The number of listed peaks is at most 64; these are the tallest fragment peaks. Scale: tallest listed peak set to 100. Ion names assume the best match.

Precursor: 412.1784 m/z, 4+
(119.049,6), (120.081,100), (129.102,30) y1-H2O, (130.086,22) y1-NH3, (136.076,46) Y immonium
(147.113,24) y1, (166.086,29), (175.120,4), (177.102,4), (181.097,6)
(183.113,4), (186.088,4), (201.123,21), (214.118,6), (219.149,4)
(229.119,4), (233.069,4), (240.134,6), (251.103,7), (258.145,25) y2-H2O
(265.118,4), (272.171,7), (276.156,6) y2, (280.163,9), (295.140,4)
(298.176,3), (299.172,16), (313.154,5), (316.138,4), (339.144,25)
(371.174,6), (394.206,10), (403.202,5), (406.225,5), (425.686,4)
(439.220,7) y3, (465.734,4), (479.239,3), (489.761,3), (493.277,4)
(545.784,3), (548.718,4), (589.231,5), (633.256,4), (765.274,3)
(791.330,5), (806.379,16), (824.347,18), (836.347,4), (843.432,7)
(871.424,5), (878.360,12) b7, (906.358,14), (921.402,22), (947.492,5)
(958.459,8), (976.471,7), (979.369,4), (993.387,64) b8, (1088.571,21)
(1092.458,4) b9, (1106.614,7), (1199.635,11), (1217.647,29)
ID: DLLTAYYDVDYEK and a calcium ion in place of two protons (+37.947 Da), position not fixed by the fragments (high, 90%)
Neutral mass: 1644.684 Da

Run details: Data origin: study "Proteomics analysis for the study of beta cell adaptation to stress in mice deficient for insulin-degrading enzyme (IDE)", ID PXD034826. Species sampled: Mus musculus. Experimental condition: strain: NOD; material: pancreatic islets. enzyme=trypsin. Instrument for these spectra: timsTOF. Note that fragments of known charge are reported as if singly charged.